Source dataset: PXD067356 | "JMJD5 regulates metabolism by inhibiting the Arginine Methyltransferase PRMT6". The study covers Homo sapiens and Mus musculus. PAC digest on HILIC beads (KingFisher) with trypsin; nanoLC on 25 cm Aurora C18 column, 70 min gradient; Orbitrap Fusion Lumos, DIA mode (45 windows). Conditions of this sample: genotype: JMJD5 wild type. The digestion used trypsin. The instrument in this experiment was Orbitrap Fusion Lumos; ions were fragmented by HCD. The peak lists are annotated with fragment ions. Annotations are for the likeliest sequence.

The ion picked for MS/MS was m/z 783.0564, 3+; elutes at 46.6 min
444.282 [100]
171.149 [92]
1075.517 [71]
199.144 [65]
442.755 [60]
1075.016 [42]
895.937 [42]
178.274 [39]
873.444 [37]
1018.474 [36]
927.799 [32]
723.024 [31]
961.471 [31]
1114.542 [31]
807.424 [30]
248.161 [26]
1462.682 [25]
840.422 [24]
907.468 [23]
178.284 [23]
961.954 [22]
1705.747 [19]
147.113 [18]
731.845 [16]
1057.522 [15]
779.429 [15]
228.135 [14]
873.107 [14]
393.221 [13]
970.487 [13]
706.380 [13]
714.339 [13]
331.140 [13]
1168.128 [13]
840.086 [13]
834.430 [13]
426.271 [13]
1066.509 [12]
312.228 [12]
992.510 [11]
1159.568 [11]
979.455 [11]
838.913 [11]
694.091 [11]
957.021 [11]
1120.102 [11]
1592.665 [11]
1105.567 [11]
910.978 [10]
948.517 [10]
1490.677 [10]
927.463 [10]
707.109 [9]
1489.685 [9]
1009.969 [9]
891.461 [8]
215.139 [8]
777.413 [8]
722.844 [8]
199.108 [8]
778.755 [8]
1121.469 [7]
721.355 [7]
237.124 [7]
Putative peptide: no confident match
Precursor neutral mass: 2346.147 Da